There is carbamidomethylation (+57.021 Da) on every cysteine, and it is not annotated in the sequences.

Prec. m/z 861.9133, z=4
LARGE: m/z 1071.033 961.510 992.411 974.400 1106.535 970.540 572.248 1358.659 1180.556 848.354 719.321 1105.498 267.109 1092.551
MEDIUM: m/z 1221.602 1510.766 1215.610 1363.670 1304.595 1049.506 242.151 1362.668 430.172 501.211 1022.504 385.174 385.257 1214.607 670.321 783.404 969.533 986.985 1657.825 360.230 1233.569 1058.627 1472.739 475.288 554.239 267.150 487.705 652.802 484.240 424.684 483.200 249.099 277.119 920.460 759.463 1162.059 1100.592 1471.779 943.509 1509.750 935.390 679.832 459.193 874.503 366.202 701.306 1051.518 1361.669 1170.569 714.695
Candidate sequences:
1. EHYAAFESGLQAPASEVWLHEMPGGQFTNLK (confidence 99%)
Formula: C156H226N40O47S | Monoisotopic mass: 3443.6245 Da | Explained intensity: 74% | Backbone bonds with an ion: 19 of 30 | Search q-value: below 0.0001 | Protein match: Pyruvate carboxylase (Pden_4144, A1B9L4) | Location: 810-840 | Order not fixed by the main ion series: E1-H2, S15-V17, W18-L19, P23-F27, T28-K31
What each peak is: 1071.03 (y19²⁺), 961.51 (y9), 992.41 (b9), 974.40 (b9-H2O), 1106.54 (y20²⁺), 572.25 (b5), 1358.66 (y12), 848.35 (b7), 719.32 (b6), 1105.50 (b10), 267.11 (b2), 1092.55 (y10), 1221.60 (y11), 1363.67 (y25²⁺), 1304.60 (b12), 242.15 (int LQ), 430.17 (b3), 501.21 (b4), 1022.50 (y18²⁺), 385.17 (int PASE), 670.32 (int PASEVW), 986.99 (y17²⁺), 1657.83 (y14), 1233.57 (b11), 1472.74 (y27²⁺), 475.29 (y4), 554.24 (b5-H2O), 487.71 (b9-H2O²⁺), 652.80 (b12²⁺), 484.24 (int PASEV), 424.68 (b7²⁺), 483.20 (b4-H2O), 249.10 (b2-H2O), 277.12 (int FE), 1162.06 (y21-NH3²⁺), 943.51 (y9-H2O), 935.39 (b8), 679.83 (y12²⁺), 459.19 (b8-H2O²⁺), 701.31 (b6-H2O), 1170.57 (y21²⁺)

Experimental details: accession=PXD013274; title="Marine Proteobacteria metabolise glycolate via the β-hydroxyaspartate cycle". The sample comes from Paracoccus denitrificans PD1222. Conditions of this sample: strain: PD1222; material: cells; time: mid-exponential phase; extract: SDS lysate, tryptic peptides (SP3). Proteolytic enzyme: trypsin. Data were collected on Q Exactive.